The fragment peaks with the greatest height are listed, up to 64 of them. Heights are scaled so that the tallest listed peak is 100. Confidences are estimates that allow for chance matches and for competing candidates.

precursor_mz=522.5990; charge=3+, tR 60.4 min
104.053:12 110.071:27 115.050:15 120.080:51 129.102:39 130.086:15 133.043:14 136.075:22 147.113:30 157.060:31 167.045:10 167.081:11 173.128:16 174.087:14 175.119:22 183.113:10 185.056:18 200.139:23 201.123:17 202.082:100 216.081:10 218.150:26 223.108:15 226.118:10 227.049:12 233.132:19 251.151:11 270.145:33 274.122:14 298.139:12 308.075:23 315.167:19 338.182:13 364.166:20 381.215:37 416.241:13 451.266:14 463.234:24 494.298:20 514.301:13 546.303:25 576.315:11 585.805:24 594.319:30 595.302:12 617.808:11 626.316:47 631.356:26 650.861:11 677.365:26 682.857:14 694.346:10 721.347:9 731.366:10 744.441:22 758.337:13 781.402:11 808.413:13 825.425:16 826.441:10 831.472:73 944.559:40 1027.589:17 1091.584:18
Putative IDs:
1. SNIC(+57.02)M(+15.99)ISLHIYAK (high, 99%)
Mods: carbamidomethylation on C4 and oxidation on M5; Elemental formula: C68H112N18O20S2; Monoisotopic mass: 1564.7742 Da; Error: +0.6 ppm; Backbone bonds with an ion: 11 of 12; Source protein: SAG-related sequence SRS29A (SRS29A, S8GAG4); Location: 171-183; Stretches of unproven order: S1-N2
Identified fragments: imm. M = 104.053 | imm. H = 110.071 | y1-H2O = 129.102 | y1-NH3 = 130.086 | imm. C(cam) = 133.043 | imm. Y = 136.075 | y1 = 147.113 | a2 = 174.087 | b2-NH3 = 185.056 | y2-H2O = 200.139 | y2-NH3 = 201.123 | b2 = 202.082 | y2 = 218.150 | internal LH = 251.151 | internal IC(+57.02) = 274.122 | b3-NH3 = 298.139 | internal C(+57.02)M(+15.99) = 308.075 | b3 = 315.167 | internal SLH = 338.182 | y3 = 381.215 | y7++ = 416.241 | internal ISLH = 451.266 | y4 = 494.298 | y9-CH4SO++ = 514.301 | y9++ = 546.303 | y10-CH4SO++ = 594.319 | y10-NH3++ = 617.808 | y10++ = 626.316 | y5 = 631.356 | y11-CH4SO++ = 650.861 | y11++ = 682.857 | y12-NH3++ = 731.366 | y6 = 744.441 | y7 = 831.472 | y8 = 944.559 | y9-CH4SO = 1027.589 | y9 = 1091.584
Apparently also in the isolation window: LSAEGPTTMTLVC(+57.02)GK [z=3] - y3 = 364.166 | y4 = 463.234 | y5 = 576.315 | y6 = 677.365

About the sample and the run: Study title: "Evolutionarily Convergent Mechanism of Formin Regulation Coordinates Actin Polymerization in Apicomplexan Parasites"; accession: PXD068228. The origin of the sample is Toxoplasma gondii ME49. The digest was prepared with trypsin. The data come from Orbitrap Eclipse.